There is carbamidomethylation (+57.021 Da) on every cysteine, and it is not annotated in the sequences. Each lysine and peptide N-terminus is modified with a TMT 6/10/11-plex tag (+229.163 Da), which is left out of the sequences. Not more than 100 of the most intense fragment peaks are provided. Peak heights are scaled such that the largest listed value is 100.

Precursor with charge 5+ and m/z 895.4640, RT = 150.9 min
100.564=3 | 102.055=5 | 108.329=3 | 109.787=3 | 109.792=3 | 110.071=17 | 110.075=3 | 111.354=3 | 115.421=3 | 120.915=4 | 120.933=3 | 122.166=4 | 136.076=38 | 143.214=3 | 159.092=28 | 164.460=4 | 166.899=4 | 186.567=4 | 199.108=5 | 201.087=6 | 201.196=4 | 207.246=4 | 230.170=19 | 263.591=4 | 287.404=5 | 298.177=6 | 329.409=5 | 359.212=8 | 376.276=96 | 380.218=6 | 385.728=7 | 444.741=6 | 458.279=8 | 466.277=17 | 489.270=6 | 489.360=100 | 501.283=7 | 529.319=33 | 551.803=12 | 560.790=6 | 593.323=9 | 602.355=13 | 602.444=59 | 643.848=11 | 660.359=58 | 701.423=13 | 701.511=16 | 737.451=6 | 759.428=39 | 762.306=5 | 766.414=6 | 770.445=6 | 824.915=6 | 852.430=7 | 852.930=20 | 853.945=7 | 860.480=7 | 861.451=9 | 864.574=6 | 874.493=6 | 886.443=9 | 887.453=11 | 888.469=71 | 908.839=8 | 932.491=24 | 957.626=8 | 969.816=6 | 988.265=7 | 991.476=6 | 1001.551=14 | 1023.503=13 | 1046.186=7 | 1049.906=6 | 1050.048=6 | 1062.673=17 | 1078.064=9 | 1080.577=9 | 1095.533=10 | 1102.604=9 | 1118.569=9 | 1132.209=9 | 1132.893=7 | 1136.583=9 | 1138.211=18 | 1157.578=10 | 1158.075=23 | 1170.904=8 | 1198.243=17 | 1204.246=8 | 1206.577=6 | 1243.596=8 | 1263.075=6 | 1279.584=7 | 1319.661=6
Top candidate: EVAMVELTTTNLEWLHGCPPPYHTFEEPTYVLLK
Match probability: 90%
Formula: C201[13C]8H316N44[15N]2O58S2 | Calculated mass: 4472.2842 Da | Error: -0.1 ppm | Observed mass: 4472.284 Da | Residues the ladder does not order: T9-C18, P19-E27, P28-T29
Peaks accounted for: 376.276 y1, 489.360 y2, 602.444 y3, 701.511 y4, 864.574 y5, 1062.673 y7, 1080.577 y16 2+, 359.212 b1, 458.279 b2, 529.319 b3, 660.359 b4, 759.428 b5, 888.469 b6, 1001.551 b7, 1102.604 b8, 1157.578 b18 2+, 860.480 a6, 199.108 internal PT, 102.055 immonium E, 110.071 immonium H, 136.076 immonium Y, 159.092 immonium W, 230.170 intact tag, 1158.075 b18 2+ isotope
Likely co-fragmented peptide: GAMLVCAWAEEGADALGPDGQLLHSDAFPPPR/4 at m/z 895.19, with 466.277 y4, 489.270 b3, 602.355 b4, 701.423 b5, 861.451 b6, 886.443 y8, 932.491 b7, 1023.503 y9, 1118.569 b8, 1136.583 y10

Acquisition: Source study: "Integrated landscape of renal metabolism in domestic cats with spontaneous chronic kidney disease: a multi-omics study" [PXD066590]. The sample analysed here came from Felis catus. The sample: material: kidney medulla. The digest was prepared with trypsin. Instrument of acquisition: Orbitrap Fusion Lumos.